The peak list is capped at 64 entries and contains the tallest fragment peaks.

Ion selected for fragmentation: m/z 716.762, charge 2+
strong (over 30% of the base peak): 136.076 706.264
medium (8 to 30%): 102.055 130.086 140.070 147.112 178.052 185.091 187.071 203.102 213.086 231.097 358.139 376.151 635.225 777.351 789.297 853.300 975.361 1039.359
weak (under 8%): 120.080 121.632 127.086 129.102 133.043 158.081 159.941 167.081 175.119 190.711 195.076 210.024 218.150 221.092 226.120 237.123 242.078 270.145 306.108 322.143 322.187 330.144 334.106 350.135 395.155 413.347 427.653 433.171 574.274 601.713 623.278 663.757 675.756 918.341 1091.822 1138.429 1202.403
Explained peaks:
136.076 imm Y
706.264 y(6)
975.361 y(9)-CH4SO
1039.359 y(9)
213.086 b(2)-H2O
635.225 y(5)
853.300 y(7)
147.112 y(1)
789.297 y(7)-CH4SO
203.102 a(2)
102.055 a(1)
376.151 b(3)-H2O
187.071 int GE
130.086 y(1)-NH3
231.097 b(2)
221.092 int YG
129.102 y(1)-H2O
350.135 int YGE
218.150 y(2)
918.341 y(8)-CH4SO
601.713 y(10)^2
433.171 b(4)-H2O
133.043 imm C(cam)
334.106 int GEM[+15.9949]
1138.429 y(10)-CH4SO
Possible sequences: {"ETYGEM[+15.9949]AD[-18.0106]C[+57.0215]C[+57.0215]AK": "fairly high, 90%"}
Modified residues: oxidation on M6, dehydration on D8, carbamidomethylation on C9 and carbamidomethylation on C10
Molecular formula: C56H85N15O23S3
Calculated mass: 1431.5105 Da
Share of listed intensity explained: 72%
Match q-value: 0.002
Organism: Homo sapiens

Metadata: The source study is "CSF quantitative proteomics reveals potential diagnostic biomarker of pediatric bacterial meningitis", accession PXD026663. The sample comes from Homo sapiens. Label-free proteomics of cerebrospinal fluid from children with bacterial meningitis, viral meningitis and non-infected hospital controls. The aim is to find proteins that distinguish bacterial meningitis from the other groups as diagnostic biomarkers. Sample details: material: cerebrospinal fluid. Peptides were generated by digestion with trypsin. The spectra were recorded on Q Exactive. Note that fragments of known charge are reported as if singly charged.